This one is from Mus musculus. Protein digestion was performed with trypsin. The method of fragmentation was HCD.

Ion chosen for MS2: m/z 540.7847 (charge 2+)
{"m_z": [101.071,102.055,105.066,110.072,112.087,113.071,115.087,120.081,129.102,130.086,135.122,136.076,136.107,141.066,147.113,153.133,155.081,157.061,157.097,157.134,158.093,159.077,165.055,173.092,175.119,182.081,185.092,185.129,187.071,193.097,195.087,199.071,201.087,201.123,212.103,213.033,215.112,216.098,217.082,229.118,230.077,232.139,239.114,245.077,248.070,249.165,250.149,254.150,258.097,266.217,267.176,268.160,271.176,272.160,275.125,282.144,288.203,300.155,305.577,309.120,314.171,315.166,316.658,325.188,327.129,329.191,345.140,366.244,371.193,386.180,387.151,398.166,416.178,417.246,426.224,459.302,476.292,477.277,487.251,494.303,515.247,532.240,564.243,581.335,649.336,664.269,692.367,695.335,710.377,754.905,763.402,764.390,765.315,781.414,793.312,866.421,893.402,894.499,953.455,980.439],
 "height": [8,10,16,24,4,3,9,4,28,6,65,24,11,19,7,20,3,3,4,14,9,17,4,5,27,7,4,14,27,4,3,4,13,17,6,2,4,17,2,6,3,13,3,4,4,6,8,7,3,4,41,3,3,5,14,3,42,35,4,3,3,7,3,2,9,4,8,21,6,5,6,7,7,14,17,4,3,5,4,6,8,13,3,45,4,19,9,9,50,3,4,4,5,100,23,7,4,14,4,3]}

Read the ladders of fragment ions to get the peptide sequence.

For precursor m/z 540.7847 and charge 2+: neutral mass 1079.555 Da.

For the y series, read from the C-terminus and start from water plus a proton (19.018):
y1 153.133: +134.115 = K(+6.02)
y2 267.176: +114.043 = N
y3 366.244: +99.068 = V
y4 494.303: +128.059 = Q
y5 581.335: +87.032 = S
y6 710.377: +129.042 = E
y7 781.414: +71.037 = A
y8 894.499: +113.085 = L/I
Subtract the last y ion from the whole peptide (MH+): 186.06 = possibly W, or A + D, or E + G

b ladder (N-terminus first), start = proton (1.007):
b 187.071: +186.064 = possibly W, or A + D, or E + G
b 300.155: +113.084 = L/I
b 371.193: +71.038 = A

Sequence with mass gaps: [186.064 Da]LAESQVNK(+6.02). Each L may be isoleucine.

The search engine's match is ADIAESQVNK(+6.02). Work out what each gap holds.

The gap of 186.064 is AD, calculated 186.064.
Whole peptide: calculated 1079.555 Da, measured 1079.555.

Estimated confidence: firm
Labelled peaks: y1 = 153.133, y2 = 267.176, y3 = 366.244, y4 = 494.303, y5 = 581.335, y6 = 710.377, y7 = 781.414, y8 = 894.499, b2 = 187.071, b3 = 300.155, b4 = 371.193, y1-H2O = 135.122, y1-NH3 = 136.107, y2-H2O = 249.165, y2-NH3 = 250.149, y4-H2O = 476.292, y4-NH3 = 477.277, y6-H2O = 692.367, y7-H2O = 763.402, y7-NH3 = 764.390, b3-H2O = 282.144, a2 = 159.077, a3 = 272.160, int IAE = 314.171, int SQV = 315.166, int ESQ-H2O = 327.129, int ESQ = 345.140, int AESQ = 416.178, Imm-Q = 101.071, Imm-E = 102.055